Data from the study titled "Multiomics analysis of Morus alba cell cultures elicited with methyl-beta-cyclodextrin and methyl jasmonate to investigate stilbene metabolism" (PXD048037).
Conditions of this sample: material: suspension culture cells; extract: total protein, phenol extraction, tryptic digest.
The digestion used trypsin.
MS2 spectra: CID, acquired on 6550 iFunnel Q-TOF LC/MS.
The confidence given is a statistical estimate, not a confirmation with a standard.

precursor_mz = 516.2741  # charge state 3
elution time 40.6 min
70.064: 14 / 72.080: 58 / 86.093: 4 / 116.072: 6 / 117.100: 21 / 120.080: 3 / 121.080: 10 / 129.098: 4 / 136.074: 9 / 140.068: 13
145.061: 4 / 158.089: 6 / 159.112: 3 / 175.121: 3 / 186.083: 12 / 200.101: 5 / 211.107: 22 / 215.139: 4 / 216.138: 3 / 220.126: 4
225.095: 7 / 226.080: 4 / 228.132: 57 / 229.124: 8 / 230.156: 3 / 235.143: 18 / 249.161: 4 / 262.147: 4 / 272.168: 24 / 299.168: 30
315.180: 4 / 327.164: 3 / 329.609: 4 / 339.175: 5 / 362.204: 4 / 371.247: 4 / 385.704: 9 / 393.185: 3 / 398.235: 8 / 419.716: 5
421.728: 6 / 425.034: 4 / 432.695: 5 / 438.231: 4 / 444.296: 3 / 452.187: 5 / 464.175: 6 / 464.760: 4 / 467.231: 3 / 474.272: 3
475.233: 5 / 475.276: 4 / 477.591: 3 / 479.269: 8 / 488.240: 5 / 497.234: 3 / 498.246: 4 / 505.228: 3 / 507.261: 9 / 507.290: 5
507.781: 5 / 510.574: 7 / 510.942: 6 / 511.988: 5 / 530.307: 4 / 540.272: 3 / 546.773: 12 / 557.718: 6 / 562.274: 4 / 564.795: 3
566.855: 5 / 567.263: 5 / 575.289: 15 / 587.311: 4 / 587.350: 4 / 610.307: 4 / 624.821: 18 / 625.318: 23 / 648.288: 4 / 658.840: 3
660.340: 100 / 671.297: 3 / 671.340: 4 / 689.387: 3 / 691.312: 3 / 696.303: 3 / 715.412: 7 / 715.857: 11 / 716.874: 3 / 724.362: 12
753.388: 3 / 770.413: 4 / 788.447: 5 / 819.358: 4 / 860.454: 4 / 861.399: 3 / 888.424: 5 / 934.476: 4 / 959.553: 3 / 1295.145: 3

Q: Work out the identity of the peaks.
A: y1 +R at 175.121, y2 +S at 262.147, y8^2 at 497.234, y9^2 +V at 546.773, y10^2 +G at 575.289, y11^2 +V at 624.821, y12^2 +A at 660.340, y13^2 +Q at 724.362, b2 +VQ at 228.132, b3 +A at 299.168, b4 +V at 398.235, y1-NH3 at 158.089, y5-NH3^2 at 339.175, y7-H2O at 888.424, y8-H2O^2 at 488.240, y13-NH3^2 at 715.857, b2-NH3 at 211.107, b5-NH3 at 438.231, int(QA) at 200.101, imm. P at 70.064, imm. V at 72.080, imm. F at 120.080, y11^2+i at 625.318

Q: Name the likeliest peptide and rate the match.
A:
* VQAVGVSPDRFESR (prob. 0.99)